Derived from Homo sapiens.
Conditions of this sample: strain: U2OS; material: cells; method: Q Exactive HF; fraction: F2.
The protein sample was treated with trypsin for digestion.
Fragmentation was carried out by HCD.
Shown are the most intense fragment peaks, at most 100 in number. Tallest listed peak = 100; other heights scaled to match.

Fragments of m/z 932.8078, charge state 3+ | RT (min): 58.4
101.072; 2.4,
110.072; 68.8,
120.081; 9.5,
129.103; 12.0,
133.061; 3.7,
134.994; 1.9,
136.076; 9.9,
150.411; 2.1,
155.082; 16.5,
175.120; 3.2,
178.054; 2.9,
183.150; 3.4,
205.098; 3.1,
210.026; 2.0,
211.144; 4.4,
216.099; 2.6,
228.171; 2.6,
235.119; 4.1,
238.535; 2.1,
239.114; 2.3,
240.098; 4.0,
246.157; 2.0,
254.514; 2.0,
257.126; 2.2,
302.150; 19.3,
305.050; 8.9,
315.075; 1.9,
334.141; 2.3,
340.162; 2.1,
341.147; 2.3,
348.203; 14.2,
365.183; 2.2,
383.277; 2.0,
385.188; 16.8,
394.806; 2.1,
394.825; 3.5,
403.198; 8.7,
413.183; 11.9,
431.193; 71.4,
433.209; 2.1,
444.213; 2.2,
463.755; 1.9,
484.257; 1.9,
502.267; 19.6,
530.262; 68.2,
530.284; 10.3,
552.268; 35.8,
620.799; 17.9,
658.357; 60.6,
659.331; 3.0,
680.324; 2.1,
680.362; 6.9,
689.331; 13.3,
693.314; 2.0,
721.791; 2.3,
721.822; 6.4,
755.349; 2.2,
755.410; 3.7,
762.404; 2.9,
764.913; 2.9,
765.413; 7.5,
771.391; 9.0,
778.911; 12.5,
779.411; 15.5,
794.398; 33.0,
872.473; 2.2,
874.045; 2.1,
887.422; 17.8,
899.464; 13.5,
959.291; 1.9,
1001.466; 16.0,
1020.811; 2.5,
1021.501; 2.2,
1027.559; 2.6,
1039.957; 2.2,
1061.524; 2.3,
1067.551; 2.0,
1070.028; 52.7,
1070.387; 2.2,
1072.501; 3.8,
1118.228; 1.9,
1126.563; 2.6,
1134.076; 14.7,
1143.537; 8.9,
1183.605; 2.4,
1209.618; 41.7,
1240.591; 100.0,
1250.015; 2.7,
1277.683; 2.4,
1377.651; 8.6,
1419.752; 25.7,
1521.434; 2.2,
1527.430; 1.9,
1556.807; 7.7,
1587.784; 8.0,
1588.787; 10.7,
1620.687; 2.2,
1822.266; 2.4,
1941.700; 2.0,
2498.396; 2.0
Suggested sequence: PGFEVKPPELDPLHPAANPMEHFAR (near certain)
Mods: none; Monoisotopic mass: 2795.3854 Da; Matched intensity: 81%; Protein match: Arginine-glutamic acid dipeptide repeats protein (RERE, Q9P2R6); Residues: 1325-1349; Stretches of unproven order: P1-G2, P8-D11, P12-L13, P19-M20, H22-F23
Assigned peaks:
110.072: imm. H
120.081: imm. F
155.082: b2
175.120: y1
183.150: int. PL-CO
205.098: int. GF
211.144: int. PL
228.171: int. VK
235.119: int. HP
246.157: y2
257.126: int. AAN
302.150: b3
334.141: int. GFE
348.203: int. PLH
403.198: a4
413.183: b4-H2O
431.193: b4
433.209: int. GFEV
444.213: y7++
502.267: a5
530.262: b5
530.284: y4
552.268: int. PPELD
620.799: y11++
658.357: b6
659.331: y5
680.324: y12-H2O++
689.331: y12++
755.410: b7
778.911: b14++
779.411: b14++ isotope
794.398: y14++
887.422: y7
1001.466: y8
1021.501: y18++
1061.524: y19-NH3++
1070.028: y19++
1072.501: y9
1143.537: y10
1183.605: y21++
1209.618: b11
1240.591: y11
1377.651: y12
1419.752: b13
1556.807: b14
1587.784: y14
1588.787: y14 isotope